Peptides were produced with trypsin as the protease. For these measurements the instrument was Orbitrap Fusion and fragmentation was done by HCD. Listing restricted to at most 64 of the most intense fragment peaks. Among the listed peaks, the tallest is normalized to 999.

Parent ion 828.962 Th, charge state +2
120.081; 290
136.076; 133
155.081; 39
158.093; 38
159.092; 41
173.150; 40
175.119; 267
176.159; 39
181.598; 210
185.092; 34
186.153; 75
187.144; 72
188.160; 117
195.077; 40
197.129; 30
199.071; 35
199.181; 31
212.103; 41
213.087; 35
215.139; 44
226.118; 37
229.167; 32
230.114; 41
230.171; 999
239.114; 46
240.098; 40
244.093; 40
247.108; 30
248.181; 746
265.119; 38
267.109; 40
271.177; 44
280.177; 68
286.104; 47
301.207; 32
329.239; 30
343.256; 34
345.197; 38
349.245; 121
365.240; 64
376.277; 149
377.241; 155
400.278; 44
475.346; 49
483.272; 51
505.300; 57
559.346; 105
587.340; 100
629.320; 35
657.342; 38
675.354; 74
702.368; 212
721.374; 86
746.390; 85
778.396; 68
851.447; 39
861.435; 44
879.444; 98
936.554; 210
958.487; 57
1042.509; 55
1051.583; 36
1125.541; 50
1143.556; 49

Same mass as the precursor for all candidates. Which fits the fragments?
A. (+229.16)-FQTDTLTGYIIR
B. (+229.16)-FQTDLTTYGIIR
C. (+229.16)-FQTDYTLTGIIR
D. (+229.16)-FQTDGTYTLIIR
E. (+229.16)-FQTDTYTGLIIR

D, sequence (+229.16)-FQTDGTYTLIIR. b and y ions matched to peaks: 6 for A, 6 for B, 7 for C, 10 for D and 7 for E.

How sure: high
Fragment ions: 175.119 [y1]; 936.554 [y8]; 1051.583 [y9]; 377.241 [b1]; 505.300 [b2]; 721.374 [b4]; 778.396 [b5]; 879.444 [b6]; 1042.509 [b7]; 1143.556 [b8]; 158.093 [y1-17]; 271.177 [y2-17]; 861.435 [b6-18]; 1125.541 [b8-18]; 349.245 [a1]; 851.447 [a6]; 120.081 [imm F]; 136.076 [imm Y]; 230.171 [intact tag]